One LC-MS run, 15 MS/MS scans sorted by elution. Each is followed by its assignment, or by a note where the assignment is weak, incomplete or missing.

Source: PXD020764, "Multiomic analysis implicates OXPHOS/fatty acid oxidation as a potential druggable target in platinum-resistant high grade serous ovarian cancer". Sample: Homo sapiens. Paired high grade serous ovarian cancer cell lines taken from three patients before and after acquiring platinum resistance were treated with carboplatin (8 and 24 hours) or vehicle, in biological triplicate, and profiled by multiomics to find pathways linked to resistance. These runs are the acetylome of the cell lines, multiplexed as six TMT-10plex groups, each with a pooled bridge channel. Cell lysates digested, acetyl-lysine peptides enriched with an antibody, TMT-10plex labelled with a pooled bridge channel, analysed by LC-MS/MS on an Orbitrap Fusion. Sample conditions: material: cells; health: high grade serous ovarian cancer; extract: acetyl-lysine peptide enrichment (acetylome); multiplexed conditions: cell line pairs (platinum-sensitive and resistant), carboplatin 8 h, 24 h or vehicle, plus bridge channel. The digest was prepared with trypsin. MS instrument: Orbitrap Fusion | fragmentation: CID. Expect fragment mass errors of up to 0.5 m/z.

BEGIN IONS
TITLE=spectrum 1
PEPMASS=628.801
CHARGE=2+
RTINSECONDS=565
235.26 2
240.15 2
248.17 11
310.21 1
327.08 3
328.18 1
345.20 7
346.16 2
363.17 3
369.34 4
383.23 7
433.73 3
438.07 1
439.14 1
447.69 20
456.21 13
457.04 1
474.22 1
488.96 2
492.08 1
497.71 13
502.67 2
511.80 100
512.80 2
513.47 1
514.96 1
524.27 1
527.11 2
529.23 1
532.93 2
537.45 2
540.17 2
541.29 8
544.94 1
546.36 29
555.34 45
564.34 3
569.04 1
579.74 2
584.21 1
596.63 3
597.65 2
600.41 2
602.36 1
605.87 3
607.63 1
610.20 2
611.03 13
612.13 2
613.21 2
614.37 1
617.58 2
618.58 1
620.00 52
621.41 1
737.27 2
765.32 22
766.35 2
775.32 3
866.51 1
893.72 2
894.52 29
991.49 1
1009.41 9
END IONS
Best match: unidentified

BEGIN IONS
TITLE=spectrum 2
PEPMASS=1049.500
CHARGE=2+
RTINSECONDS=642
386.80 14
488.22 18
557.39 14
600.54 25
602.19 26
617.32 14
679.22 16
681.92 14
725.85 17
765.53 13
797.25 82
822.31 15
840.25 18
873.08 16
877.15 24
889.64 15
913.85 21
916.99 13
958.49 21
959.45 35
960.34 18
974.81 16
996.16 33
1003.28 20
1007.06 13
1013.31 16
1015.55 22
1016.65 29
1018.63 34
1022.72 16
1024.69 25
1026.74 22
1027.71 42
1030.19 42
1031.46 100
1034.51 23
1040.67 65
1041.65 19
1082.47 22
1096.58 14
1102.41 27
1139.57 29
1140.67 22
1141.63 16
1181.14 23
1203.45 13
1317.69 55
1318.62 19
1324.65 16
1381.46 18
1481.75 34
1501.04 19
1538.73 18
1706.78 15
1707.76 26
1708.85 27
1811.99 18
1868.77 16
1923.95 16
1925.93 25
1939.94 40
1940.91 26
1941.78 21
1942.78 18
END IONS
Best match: not identified

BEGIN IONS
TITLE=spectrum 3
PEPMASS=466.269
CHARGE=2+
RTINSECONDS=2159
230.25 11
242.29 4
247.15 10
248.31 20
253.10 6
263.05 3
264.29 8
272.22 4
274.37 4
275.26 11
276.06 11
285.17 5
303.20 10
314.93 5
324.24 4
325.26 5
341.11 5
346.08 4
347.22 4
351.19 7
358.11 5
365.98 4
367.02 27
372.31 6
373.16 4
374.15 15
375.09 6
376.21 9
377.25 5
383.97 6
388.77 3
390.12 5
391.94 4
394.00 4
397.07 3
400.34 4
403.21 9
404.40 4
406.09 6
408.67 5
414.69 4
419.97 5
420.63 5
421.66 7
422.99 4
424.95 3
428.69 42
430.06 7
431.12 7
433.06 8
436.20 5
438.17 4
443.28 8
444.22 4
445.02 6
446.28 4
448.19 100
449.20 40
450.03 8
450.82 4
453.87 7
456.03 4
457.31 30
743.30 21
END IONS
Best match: no reliable match

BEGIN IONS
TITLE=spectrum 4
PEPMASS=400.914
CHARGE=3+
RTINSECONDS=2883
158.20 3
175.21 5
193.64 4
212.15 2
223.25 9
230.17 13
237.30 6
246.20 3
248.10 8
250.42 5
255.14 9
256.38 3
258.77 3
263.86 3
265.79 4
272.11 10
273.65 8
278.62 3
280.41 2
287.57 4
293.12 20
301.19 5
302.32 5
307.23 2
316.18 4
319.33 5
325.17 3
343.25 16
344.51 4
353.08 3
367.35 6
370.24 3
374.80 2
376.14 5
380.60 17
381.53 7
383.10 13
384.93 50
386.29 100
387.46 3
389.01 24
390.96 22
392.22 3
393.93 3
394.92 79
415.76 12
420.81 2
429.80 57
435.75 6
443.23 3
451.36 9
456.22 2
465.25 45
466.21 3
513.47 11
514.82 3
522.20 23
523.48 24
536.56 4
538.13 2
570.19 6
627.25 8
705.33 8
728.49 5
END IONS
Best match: none found

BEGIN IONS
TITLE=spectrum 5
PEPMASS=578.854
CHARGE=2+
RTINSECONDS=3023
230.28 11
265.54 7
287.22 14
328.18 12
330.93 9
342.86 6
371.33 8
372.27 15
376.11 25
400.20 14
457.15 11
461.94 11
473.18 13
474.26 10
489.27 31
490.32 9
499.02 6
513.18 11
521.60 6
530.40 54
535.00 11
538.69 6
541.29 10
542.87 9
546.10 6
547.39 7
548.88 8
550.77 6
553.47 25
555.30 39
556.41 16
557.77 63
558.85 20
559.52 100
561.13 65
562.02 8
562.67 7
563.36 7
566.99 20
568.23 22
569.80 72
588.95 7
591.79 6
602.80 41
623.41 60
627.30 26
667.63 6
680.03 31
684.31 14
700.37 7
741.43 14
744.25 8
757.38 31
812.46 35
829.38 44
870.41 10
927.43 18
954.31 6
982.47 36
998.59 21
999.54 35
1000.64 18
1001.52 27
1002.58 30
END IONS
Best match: no reliable match

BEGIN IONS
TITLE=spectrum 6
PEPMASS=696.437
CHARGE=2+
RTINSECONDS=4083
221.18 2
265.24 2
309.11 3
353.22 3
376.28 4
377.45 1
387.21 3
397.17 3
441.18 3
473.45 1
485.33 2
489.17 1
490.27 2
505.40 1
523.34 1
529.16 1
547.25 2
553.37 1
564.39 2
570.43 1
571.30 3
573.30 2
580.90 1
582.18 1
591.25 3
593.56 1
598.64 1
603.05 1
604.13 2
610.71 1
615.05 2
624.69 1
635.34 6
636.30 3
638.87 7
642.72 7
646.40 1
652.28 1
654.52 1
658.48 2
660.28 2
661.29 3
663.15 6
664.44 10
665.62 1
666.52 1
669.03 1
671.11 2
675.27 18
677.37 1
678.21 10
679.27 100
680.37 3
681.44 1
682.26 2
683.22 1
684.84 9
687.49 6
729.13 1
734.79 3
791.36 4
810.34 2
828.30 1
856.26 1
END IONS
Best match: unassigned

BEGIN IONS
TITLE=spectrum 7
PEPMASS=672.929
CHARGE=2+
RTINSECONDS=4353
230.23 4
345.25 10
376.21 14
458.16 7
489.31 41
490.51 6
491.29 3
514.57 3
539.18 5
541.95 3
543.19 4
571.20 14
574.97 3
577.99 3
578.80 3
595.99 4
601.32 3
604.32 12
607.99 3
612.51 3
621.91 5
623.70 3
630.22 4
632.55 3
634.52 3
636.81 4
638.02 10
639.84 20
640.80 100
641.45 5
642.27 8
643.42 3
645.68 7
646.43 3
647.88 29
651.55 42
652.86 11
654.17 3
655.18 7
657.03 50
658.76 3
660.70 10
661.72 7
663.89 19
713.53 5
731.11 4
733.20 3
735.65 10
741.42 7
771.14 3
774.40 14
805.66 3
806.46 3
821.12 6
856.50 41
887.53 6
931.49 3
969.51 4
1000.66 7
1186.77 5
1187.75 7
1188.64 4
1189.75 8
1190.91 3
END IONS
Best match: [TMT6plex]-DLIK[Acetyl]DLK[TMT6plex] (fairly confident)
Formula: C56[13C]8H111N11[15N]2O17; Cleavages seen: 6 of 6; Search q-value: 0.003
Assignments:
  345.25 b1
  376.21 y1
  458.16 b2
  489.31 y2
  490.51 y2 isotope
  571.20 b3
  604.32 y3
  663.89 precursor-H2O(2+)
  741.42 b4
  774.40 y4
  856.50 b5
  887.53 y5
  969.51 b6
  1000.66 y6

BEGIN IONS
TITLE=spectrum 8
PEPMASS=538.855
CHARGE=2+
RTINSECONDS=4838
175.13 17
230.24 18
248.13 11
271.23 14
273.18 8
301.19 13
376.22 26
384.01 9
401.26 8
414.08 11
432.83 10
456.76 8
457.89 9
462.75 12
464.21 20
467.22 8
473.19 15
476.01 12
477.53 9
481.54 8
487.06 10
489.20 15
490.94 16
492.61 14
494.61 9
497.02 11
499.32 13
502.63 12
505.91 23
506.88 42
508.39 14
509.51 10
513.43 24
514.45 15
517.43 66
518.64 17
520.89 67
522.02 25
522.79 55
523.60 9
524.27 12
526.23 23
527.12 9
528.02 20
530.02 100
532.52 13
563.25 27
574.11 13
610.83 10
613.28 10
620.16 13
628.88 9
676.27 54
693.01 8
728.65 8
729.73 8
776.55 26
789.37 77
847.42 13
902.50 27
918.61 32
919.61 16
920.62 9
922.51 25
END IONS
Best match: [TMT6plex]-AYVLLLR (fairly confident)
Formula: C49[13C]4H90N11[15N]O11; Cleavages seen: 6 of 6; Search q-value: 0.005
Assignments:
  175.13 y1
  273.18 a1
  301.19 b1
  401.26 y3
  464.21 b2
  530.02 precursor-H2O(2+)
  563.25 b3
  613.28 y5
  676.27 b4
  776.55 y6
  789.37 b5
  902.50 b6

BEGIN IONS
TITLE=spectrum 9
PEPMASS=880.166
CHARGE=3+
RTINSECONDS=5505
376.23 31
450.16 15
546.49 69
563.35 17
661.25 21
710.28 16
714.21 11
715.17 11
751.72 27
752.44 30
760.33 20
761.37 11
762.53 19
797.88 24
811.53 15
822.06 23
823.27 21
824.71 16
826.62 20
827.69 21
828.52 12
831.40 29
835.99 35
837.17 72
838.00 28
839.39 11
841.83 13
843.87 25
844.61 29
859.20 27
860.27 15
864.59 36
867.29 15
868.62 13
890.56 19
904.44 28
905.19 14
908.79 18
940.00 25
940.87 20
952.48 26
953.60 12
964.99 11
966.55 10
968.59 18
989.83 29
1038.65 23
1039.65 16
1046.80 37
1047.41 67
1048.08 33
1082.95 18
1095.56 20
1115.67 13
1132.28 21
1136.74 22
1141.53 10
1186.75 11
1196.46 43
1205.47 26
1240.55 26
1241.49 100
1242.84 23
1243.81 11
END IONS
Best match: unknown

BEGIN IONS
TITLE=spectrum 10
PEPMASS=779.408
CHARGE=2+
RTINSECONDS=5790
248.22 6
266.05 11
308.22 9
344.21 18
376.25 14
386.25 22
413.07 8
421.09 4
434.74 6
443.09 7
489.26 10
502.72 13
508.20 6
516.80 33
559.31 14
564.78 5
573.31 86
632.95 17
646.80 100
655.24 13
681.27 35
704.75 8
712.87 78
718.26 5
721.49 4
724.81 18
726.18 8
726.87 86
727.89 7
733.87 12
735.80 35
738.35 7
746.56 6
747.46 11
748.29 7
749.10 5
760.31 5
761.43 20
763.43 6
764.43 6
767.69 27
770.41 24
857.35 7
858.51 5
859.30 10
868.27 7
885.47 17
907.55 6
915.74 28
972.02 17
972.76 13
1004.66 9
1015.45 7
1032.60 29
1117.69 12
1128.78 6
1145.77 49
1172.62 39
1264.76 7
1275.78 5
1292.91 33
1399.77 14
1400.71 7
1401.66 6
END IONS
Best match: no peptide assigned

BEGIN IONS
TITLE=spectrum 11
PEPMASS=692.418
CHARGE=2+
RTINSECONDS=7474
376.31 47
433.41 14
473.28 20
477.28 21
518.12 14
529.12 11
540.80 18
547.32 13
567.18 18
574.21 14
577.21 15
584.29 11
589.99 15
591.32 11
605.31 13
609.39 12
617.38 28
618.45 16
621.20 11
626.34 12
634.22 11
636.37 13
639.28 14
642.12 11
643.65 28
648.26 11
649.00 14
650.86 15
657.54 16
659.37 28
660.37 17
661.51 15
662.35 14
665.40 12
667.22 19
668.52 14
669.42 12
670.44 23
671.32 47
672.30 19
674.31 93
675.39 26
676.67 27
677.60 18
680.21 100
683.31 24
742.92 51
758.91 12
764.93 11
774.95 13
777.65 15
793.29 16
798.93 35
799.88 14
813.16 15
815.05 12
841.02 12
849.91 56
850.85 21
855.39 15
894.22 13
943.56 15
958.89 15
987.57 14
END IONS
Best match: not identified

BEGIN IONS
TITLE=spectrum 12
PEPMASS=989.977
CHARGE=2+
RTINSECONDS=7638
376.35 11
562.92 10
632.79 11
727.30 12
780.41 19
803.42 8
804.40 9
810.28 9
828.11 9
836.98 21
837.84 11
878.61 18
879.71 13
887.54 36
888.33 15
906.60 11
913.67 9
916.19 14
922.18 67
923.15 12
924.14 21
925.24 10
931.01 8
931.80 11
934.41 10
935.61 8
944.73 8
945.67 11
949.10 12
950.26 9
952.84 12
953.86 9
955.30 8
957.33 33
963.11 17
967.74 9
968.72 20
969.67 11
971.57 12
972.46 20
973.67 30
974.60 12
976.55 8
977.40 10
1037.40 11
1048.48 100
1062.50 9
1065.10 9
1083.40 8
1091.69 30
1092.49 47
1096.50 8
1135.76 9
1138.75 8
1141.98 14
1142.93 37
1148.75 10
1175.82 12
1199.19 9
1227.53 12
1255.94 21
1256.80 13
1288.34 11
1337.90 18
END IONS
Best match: unknown

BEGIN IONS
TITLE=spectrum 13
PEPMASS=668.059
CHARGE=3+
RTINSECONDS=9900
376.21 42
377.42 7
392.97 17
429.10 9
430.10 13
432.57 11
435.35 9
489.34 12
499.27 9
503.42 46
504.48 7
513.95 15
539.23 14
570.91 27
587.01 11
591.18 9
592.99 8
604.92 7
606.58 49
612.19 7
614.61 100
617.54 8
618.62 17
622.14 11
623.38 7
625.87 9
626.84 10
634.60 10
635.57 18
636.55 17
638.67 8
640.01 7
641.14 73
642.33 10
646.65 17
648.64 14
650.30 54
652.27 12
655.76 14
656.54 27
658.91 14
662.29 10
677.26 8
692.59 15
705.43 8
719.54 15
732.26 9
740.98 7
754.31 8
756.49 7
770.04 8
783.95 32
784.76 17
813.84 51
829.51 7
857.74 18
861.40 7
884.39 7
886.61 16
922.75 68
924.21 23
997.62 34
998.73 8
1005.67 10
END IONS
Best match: unidentified

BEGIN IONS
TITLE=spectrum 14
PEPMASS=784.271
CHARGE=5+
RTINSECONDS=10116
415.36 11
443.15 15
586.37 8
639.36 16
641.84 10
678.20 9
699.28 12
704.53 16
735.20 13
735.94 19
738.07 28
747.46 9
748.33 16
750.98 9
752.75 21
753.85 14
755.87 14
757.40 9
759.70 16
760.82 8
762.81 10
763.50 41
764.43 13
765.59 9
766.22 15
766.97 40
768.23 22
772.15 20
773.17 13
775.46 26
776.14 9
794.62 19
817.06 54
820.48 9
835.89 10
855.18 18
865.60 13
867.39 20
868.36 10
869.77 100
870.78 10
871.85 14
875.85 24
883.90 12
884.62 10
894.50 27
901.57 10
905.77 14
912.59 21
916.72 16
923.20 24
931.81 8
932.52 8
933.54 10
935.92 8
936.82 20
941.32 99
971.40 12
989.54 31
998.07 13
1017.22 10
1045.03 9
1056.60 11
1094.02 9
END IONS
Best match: [TMT6plex]-NVPVITGSK[TMT6plex]DLQNVNITLRILFRPVASQLPR (tentative)
Assignments:
  443.15 b2
  639.36 b4
  817.06 y21(3+)
  867.39 y8
  868.36 y8 isotope

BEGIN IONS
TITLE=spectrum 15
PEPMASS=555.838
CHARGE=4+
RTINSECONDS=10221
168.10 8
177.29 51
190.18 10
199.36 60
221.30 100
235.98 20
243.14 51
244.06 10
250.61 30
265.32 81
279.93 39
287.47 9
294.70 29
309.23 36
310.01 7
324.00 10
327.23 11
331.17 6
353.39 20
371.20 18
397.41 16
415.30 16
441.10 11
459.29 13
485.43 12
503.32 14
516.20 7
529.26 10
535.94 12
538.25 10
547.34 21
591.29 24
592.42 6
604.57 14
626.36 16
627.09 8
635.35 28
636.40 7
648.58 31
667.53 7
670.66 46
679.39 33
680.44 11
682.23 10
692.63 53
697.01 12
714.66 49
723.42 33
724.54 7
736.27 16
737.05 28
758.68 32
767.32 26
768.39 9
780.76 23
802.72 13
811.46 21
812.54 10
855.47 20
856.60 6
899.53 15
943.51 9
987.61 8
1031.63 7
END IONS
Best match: unassigned